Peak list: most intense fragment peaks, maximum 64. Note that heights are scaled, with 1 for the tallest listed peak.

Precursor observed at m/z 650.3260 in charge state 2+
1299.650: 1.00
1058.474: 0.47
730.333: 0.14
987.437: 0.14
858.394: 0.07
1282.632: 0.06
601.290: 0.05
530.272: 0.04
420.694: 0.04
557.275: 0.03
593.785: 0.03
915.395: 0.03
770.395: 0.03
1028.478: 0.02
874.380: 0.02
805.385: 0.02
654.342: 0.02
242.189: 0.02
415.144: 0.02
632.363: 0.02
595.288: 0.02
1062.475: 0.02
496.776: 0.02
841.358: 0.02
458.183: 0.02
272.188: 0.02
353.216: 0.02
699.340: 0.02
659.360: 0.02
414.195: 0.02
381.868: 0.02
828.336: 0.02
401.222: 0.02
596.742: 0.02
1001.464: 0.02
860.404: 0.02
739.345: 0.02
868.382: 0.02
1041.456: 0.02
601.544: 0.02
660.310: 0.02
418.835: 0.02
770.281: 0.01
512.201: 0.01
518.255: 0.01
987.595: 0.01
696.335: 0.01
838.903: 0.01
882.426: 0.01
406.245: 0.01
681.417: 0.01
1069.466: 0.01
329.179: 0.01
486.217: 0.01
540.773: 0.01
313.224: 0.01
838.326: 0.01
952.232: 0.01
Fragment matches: 242.189 = b2, 313.224 = b3, 329.179 = internal KAE, 401.222 = y3, 420.694 = y7-H2O++, 593.785 = y10++, 601.290 = y5, 730.333 = y6, 770.395 = b7, 841.358 = y7-NH3, 858.394 = y7, 882.426 = b8-NH3, 987.437 = y8, 1028.478 = b9, 1041.456 = y9-NH3, 1058.474 = y9, 1299.650 = precursor
Candidates, best first:
1. LKAEQEAEEPR, 0.99
PTMs: none; Chemical formula: C54H90N16O21; Mass error: -7.1 ppm; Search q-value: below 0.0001; Order not shown by the fragments: P10-R11

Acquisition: Organism: Homo sapiens. The sample: material: esophageal biopsy. Enzyme: trypsin. Instrument | timsTOF Pro 2.